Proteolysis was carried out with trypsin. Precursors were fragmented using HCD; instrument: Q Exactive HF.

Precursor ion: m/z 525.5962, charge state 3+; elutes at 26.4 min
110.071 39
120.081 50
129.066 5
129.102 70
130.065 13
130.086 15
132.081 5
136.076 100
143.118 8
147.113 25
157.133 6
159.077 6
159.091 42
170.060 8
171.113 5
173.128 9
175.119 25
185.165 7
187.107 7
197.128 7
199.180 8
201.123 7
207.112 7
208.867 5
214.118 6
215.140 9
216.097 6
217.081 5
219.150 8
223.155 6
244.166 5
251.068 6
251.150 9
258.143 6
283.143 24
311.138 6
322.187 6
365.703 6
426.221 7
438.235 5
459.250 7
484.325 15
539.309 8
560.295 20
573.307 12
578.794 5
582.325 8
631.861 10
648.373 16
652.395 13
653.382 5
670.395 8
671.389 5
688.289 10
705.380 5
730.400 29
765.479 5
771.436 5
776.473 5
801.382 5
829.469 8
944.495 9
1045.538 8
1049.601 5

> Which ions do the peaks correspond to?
[(110.07, "Imm-H"), (120.08, "Imm-F"), (159.09, "Imm-W"), (175.12, "y1"), (322.19, "y2"), (365.70, "y6++"), (459.25, "y3"), (560.30, "y4"), (578.79, "y10-NH3++"), (730.40, "y6"), (829.47, "y7"), (944.50, "y8"), (1045.54, "y9")]

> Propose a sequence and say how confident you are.
WSQQTDVGITHFR 99%

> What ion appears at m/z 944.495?
Peak at m/z 944.495, assigned y8: the last 8 residues (DVGITHFR), charge 1+.